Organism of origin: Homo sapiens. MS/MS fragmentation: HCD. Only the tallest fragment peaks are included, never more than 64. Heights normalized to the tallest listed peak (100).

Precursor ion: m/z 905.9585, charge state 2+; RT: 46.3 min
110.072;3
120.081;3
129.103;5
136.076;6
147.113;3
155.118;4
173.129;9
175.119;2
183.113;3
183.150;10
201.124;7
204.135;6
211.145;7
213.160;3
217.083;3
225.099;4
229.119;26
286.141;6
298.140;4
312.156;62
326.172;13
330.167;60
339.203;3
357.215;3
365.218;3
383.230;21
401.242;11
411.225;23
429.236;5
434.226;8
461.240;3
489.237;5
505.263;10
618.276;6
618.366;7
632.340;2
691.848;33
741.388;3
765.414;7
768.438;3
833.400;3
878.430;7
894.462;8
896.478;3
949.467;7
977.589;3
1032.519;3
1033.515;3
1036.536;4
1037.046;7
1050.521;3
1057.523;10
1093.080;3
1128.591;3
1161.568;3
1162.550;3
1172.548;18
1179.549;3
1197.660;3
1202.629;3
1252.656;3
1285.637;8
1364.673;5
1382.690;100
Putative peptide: LDTVPLDYEFLATEGK - 0.99
Mods: none; Theoretical neutral mass: 1809.9036 Da; Error: -0.7 ppm; Source protein: V-set and immunoglobulin domain-containing protein 4 (VSIG4, Q9Y279); Location: 381-396
Matched peaks: 120.081 imm F; 129.103 y(1)-18; 136.076 imm Y; 147.113 y(1); 183.150 internal-PL-28; 201.124 a(2); 204.135 y(2); 211.145 internal-PL; 217.083 internal-DT; 229.119 b(2); 312.156 b(3)-18; 326.172 internal-PLD; 330.167 b(3); 401.242 a(4); 411.225 b(4)-18; 429.236 b(4); 434.226 y(4); 461.240 internal-EFLA; 489.237 internal-PLDY; 505.263 y(5); 618.276 internal-PLDYE; 691.848 y(12)^2+; 741.388 y(13)^2+; 765.414 y(7); 894.462 y(8); 1057.523 y(9); 1172.548 y(10); 1285.637 y(11); 1364.673 y(12)-18; 1382.690 y(12)